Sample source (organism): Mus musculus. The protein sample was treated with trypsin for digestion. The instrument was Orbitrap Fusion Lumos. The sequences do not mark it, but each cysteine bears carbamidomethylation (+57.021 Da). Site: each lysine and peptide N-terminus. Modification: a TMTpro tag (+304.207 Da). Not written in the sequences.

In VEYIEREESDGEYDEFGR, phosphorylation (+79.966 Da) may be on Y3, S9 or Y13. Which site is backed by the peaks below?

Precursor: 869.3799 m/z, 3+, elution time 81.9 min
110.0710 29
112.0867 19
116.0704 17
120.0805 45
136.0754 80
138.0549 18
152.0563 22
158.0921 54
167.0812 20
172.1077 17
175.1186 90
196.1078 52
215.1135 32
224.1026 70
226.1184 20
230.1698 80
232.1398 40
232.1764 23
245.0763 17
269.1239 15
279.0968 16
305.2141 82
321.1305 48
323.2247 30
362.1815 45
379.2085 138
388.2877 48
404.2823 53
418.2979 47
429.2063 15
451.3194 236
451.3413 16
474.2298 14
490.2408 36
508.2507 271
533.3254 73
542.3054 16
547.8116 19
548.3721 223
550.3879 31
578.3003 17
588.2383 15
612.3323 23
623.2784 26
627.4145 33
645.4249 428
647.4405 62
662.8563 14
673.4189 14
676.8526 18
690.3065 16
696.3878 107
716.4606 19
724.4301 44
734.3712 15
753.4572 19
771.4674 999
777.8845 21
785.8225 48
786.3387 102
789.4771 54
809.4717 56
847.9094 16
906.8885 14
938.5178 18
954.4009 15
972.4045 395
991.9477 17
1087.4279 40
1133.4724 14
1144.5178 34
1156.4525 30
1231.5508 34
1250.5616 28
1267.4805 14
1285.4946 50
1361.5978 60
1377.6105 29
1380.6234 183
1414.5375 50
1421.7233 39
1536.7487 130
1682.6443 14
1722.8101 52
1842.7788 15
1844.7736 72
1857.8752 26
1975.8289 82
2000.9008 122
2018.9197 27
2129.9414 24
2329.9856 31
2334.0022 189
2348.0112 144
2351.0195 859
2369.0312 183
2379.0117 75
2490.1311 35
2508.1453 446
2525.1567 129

Site assignment: S9 (VEYIEREES[Phospho]DGEYDEFGR). The evidence from y(6) at 786.3387, y(8) at 972.4045 and y(9) at 1087.4279 fits S9 and not Y13. A modification at S9 accounts for b(7)++ at 612.3323, b(3) at 696.3878 and b(4) at 809.4717, whereas one at Y3 does not.

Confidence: 99%
Matched peaks:
mz,ion
112.0867,imm R-NH3
120.0805,imm F
136.0754,imm Y
158.0921,y(1)-NH3
175.1186,y(1)
215.1135,y(2)-NH3
232.1398,y(2)
305.2141,cleaved tag
362.1815,y(3)-NH3
379.2085,y(3)
404.2823,b(1)
490.2408,y(4)-H2O
508.2507,y(4)
533.3254,b(2)
547.8116,b(6)++
612.3323,b(7)++
623.2784,y(5)
676.8526,b(8)++
696.3878,b(3)
785.8225,y(13)-H3PO4++
786.3387,y(6)
809.4717,b(4)
906.8885,y(15)-H3PO4++
938.5178,b(5)
954.4009,y(8)-H2O
972.4045,y(8)
1087.4279,y(9)
1156.4525,y(10)-H3PO4
1285.4946,y(11)-H3PO4
1414.5375,y(12)-H3PO4
1421.7233,b(9)-H3PO4
1536.7487,b(10)-H3PO4
1722.8101,b(12)-H3PO4
1975.8289,y(16)-H3PO4
2000.9008,b(14)-H3PO4
2129.9414,b(15)-H3PO4